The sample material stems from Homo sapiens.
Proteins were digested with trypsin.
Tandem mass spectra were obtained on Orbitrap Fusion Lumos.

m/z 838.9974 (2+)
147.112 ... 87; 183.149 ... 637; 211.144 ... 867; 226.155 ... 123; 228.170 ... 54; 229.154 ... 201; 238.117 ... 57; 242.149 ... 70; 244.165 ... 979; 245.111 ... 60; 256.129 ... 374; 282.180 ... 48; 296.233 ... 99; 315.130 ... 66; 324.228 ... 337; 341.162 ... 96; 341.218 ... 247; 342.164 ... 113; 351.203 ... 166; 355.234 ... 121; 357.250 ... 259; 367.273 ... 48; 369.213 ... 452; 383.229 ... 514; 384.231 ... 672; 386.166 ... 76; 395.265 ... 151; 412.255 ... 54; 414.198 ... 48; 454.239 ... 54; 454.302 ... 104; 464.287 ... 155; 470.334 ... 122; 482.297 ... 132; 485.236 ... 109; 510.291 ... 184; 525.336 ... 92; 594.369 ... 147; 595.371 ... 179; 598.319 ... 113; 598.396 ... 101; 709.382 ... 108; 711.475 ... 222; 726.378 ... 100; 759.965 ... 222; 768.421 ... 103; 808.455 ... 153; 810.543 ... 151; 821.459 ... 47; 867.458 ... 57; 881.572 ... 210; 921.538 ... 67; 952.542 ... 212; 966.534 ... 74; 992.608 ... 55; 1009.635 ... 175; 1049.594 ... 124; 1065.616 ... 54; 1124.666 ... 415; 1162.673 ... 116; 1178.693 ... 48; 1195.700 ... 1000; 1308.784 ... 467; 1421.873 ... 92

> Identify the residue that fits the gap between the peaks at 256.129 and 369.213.
It works out to 113.084, which fits leucine or isoleucine (L/I) (residue mass 113.084).

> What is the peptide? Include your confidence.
{"SAPLIADQAVLQLLPK": 0.99}

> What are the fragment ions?
147.112 = y1 | 183.149 = PL-CO internal | 211.144 = PL internal | 226.155 = y2-H2O | 238.117 = b3-H2O | 242.149 = LQ internal | 244.165 = y2 | 256.129 = b3 | 282.180 = APL internal | 315.130 = ADQ internal | 324.228 = PLI internal | 341.218 = a4 | 351.203 = b4-H2O | 355.234 = LQL internal | 357.250 = y3 | 369.213 = b4 | 386.166 = ADQA internal | 395.265 = APLI internal | 412.255 = QAVL internal | 414.198 = DQAV internal | 454.302 = a5 | 464.287 = b5-H2O | 470.334 = y4 | 482.297 = b5 | 510.291 = PLIAD internal | 598.396 = y5 | 711.475 = y6 | 759.965 = y14²⁺ | 810.543 = y7 | 867.458 = b9 | 881.572 = y8 | 992.608 = y9-NH3 | 1009.635 = y9 | 1124.666 = y10 | 1195.700 = y11 | 1308.784 = y12 | 1421.873 = y13

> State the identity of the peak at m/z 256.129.
m/z: 256.129 | Ion: b3 | Description: the first 3 residues (SAP), charge 1+

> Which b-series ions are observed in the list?
b3, b4, b5 and b9.

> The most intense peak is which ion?
mz=1195.700; ion=y11; description=the last 11 residues (ADQAVLQLLPK), charge 1+